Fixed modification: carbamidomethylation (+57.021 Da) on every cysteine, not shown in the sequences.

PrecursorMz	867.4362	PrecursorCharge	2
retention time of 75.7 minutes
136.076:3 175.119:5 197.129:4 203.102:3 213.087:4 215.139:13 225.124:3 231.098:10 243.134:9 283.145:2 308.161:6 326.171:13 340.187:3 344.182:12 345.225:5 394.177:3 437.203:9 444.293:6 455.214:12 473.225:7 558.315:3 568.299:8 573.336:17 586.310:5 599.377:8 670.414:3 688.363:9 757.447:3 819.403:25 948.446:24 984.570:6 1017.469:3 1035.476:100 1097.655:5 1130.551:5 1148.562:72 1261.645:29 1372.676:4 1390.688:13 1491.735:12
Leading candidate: ELTELLSEMDEVGLR (near certain)
Mods: none | Formula: C73H124N18O28S | Calculated monoisotopic mass: 1732.8553 Da | Precursor error: +1.5 ppm | Matched intensity: 89% | Neutral mass: 1732.858 Da | Order not fixed by the main ion series: E1-L2, G13-L14
Annotated peaks: 175.12 = y1, 203.10 = internal-TE-CO, 213.09 = internal-TE-H2O, 215.14 = a2, 225.12 = b2-H2O, 231.10 = internal-TE, 243.13 = b2, 326.17 = b3-H2O, 344.18 = b3, 345.23 = y3, 444.29 = y4, 455.21 = b4-H2O, 473.23 = b4, 558.32 = a5, 568.30 = b5-H2O, 573.34 = y5, 586.31 = b5, 688.36 = y6, 819.40 = y7, 948.45 = y8, 1017.47 = y9-H2O, 1035.48 = y9, 1130.55 = y10-H2O, 1148.56 = y10, 1261.65 = y11, 1372.68 = y12-H2O, 1390.69 = y12, 1491.74 = y13
Probable co-eluting peptide: YFTLLIVQSAPLEIK [z=2] - 599.38 = y5, 670.41 = y6, 757.45 = y7, 984.57 = y9, 1097.66 = y10

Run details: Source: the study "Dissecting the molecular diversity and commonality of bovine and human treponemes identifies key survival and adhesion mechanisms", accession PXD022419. Sample details: organism: Treponema phagedenis; material: cell pellet. Proteins were cut into peptides with trypsin. The instrument used was Q Exactive.